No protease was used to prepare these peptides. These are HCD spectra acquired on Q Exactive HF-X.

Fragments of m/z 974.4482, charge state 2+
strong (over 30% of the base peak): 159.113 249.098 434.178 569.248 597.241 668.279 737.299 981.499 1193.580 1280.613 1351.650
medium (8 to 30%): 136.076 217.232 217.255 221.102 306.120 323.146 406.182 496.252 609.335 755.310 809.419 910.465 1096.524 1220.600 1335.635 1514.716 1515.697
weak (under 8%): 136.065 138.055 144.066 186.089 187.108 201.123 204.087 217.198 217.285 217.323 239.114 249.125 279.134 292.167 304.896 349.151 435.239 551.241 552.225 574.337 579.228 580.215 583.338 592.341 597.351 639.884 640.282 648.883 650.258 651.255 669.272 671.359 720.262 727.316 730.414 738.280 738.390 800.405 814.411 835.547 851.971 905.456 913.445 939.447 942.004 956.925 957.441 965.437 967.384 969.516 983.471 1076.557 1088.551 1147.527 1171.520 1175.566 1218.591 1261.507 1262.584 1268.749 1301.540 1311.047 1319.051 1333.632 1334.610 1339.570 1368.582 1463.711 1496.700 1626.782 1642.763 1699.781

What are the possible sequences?
[-17.0265]-QHGQYASPDATAEIRSFS
Estimated confidence: very high, 99%

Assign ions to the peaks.
ion	m/z
y4+	496.252
y5+	609.335
y7+	809.419
y8+	910.465
y9+	981.499
y10+	1096.524
y11+	1193.580
y12+	1280.613
y13+	1351.650
y14+	1514.716
y15+	1642.763
y16+	1699.781
b2+	249.098
b3+	306.120
b4+	434.178
b5+	597.241
b6+	668.279
b7+	755.310
b9+	967.384
y11-H2O+	1175.566
y13-H2O+	1333.632
y14-H2O+	1496.700
b5-H2O+	579.228
b5-NH3+	580.215
b6-NH3+	651.255
b7-H2O+	737.299
b7-NH3+	738.280
a2+	221.102
a4+	406.182
a5+	569.248
a6+	640.282
a7+	727.316
p-H2O++	965.437
int(GQ)	186.089
int(HGQ)	323.146
int(GQY)	349.151
imm Y	136.076